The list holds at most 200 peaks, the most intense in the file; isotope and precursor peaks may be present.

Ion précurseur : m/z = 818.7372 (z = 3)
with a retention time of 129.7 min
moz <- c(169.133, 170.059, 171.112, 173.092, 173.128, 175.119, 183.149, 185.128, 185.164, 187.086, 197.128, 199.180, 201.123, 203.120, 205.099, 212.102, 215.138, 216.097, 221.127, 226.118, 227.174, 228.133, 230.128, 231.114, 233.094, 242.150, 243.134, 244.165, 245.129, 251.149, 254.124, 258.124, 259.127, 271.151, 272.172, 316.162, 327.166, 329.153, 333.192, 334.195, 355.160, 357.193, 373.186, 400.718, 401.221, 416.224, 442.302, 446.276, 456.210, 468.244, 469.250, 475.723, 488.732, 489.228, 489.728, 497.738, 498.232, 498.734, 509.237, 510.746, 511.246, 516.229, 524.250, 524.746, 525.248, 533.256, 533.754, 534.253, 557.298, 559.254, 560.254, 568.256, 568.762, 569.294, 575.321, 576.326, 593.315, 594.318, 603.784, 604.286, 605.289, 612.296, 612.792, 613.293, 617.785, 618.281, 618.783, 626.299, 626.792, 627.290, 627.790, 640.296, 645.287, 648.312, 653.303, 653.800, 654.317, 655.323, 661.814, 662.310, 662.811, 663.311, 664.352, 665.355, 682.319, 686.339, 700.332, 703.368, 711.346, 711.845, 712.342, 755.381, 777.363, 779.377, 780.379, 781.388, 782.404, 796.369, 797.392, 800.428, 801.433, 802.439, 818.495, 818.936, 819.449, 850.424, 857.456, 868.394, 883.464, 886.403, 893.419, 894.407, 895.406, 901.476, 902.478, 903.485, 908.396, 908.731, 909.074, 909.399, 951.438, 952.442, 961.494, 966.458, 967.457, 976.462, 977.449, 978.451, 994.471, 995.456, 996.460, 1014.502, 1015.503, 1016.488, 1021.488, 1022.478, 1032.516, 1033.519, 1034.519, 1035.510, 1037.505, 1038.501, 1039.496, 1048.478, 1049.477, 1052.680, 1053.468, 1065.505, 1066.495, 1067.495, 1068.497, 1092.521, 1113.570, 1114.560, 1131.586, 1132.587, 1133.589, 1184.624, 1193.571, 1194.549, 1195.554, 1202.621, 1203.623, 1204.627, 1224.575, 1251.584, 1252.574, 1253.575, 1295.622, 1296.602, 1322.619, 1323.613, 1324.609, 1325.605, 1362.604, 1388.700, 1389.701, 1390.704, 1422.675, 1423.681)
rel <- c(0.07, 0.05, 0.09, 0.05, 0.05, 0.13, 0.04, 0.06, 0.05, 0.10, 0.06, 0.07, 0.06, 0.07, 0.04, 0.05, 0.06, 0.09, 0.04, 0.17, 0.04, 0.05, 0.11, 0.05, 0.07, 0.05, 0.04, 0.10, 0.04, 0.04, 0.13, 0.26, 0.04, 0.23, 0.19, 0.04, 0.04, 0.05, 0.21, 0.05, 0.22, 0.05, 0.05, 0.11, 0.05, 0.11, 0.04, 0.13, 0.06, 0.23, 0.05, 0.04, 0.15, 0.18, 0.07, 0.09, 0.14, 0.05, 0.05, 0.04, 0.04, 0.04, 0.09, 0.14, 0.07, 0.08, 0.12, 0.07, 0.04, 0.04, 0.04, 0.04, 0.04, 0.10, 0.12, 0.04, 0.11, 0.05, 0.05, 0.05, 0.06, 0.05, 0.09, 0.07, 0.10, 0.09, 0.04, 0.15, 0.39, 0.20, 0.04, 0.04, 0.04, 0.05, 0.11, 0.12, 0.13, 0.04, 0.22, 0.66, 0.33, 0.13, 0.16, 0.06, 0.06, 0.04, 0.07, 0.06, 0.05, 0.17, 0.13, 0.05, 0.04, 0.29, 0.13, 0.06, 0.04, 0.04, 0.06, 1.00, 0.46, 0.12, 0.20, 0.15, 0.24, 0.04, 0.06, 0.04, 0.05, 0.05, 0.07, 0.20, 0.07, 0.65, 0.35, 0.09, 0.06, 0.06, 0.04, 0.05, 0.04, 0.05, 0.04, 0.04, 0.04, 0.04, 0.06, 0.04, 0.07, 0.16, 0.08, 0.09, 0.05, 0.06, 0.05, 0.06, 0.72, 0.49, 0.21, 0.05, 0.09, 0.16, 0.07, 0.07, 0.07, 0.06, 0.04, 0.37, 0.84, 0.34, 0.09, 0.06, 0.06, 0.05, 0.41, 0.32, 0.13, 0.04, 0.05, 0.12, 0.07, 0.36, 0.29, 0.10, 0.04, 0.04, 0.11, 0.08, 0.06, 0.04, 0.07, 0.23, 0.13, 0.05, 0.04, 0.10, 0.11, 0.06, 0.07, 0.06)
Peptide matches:
* NRPPGAADN(deam)TAWAVMTPQELWK (prob. 0.98)
Share of listed intensity explained: 72% | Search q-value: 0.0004 | Observed mass: 2453.190 Da
Fragment assignments:
y6: 800.428
b11: 1066.495
y8: 1032.516
b13++: 662.310
y7: 901.476
y8 isotope: 1033.519
y6 isotope: 801.433
y9: 1131.586
b12++: 626.792
y10: 1202.621
y7 isotope: 902.478
b11 isotope: 1067.495
b13++ isotope: 662.811
y9 isotope: 1132.587
b8: 779.377
y10 isotope: 1203.623
int. AW: 258.124
b13: 1323.613
int. PQEL: 468.244
b2: 271.151
int. PQE: 355.160
y2: 333.192
y8 2nd isotope: 1034.519
b12++ isotope: 627.290
b9: 894.407
b10-H2O++: 489.228
b14++: 711.845
int. PQ: 226.118
b10: 995.456
a11: 1038.501
b7: 664.352
b10++: 498.232
b11-H2O++: 524.746
y9 2nd isotope: 1133.589
y3: 446.276
b8 isotope: 780.379
b2-NH3: 254.124
b13 isotope: 1324.609
b13++ 2nd isotope: 663.311
b14++ isotope: 712.342
y6 2nd isotope: 802.439
y4: 575.321
b11++: 533.754
b13-NH3++: 653.800
b12: 1252.574
y11 isotope: 1389.701
y6++: 400.718
int. AW-CO: 230.128
b6: 593.315
b13-H2O++: 653.303
b12-H2O++: 617.785
y11: 1388.700
y10 2nd isotope: 1204.627
y7 2nd isotope: 903.485
y8-H2O: 1014.502
int. AV: 171.112
b11 2nd isotope: 1068.497
b12-H2O++ isotope: 618.281
b10 isotope: 996.460
b12 isotope: 1253.575
b11++ isotope: 534.253
b9 isotope: 895.406
a11 isotope: 1039.496
b10-H2O++ isotope: 489.728
int. VM-CO: 203.120
b14: 1422.675
b11-H2O: 1048.478
b11-H2O++ isotope: 525.248
int. MT: 233.094
b11-H2O isotope: 1049.477
int. EL-CO: 215.138
b7 isotope: 665.355
b10-H2O: 977.449
int. TPQE: 456.210
y20++: 1092.521
y5: 703.368
y11 2nd isotope: 1390.704
b14 isotope: 1423.681
b8 2nd isotope: 781.388
y9-H2O: 1113.570
b13 2nd isotope: 1325.605
int. VM: 231.114
b10++ isotope: 498.734
int. PPGAAD: 509.237
y8-H2O isotope: 1015.503
int. TA: 173.092
int. PQEL isotope: 469.250
y2 isotope: 334.195
int. WAV: 357.193
b6 isotope: 594.318
y7-H2O: 883.464
y6++ isotope: 401.221
a12: 1224.575
b15++: 777.363
b12++ 2nd isotope: 627.790
a10: 967.457
int. EL: 243.134
b10-H2O isotope: 978.451
int. MT-CO: 205.099
y10-H2O: 1184.624
y2-NH3: 316.162
y4 isotope: 576.326
int. TPQ: 327.166
b12-H2O++ 2nd isotope: 618.783
int. AW isotope: 259.127

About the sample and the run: Species in the dataset: Homo sapiens and Mus musculus. Proteolysis: trypsin. The instrument in this experiment was Q Exactive.